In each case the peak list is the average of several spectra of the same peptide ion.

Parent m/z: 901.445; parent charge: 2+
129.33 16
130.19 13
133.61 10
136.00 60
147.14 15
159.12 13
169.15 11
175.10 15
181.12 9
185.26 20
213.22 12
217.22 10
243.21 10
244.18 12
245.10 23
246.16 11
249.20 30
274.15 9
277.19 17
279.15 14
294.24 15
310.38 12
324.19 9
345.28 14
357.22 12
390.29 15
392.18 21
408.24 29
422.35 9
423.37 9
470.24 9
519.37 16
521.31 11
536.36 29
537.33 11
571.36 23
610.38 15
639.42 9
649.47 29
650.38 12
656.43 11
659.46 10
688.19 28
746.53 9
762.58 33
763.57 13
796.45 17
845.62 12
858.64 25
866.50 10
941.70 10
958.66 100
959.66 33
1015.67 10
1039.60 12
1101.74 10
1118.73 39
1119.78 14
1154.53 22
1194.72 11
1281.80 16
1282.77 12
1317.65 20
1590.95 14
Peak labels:
- y1 +K, 147.14
- y2 +F, 294.24
- y3 +Q, 422.35
- y4 +N, 536.36
- y5 +L, 649.47
- y6 +L, 762.58
- y8 +PV, 958.66
- y9 +C[+57.0215], 1118.73
- y10 +Y, 1281.80
- b2 +IY, 277.19
- b3 +D, 392.18
- b4 +E, 521.31
- y4-NH3, 519.37
- a2, 249.20
- a5, 656.43
- Imm-Y, 136.00
- y4 isotope, 537.33
- y5 isotope, 650.38
- y8 isotope, 959.66
- y9 isotope, 1119.78
- y10 isotope, 1282.77
Match: IYDEYC[+57.0215]PVLLNQFK, high, 99%
Monoisotopic mass: 1800.8757 Da
Matched intensity: 47%
Residues whose order the peaks leave open: I1-Y2, P7-V8

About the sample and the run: The origin of the sample is Zea mays. MS/MS fragmentation: HCD. Expect fragment mass errors of up to 0.5 m/z.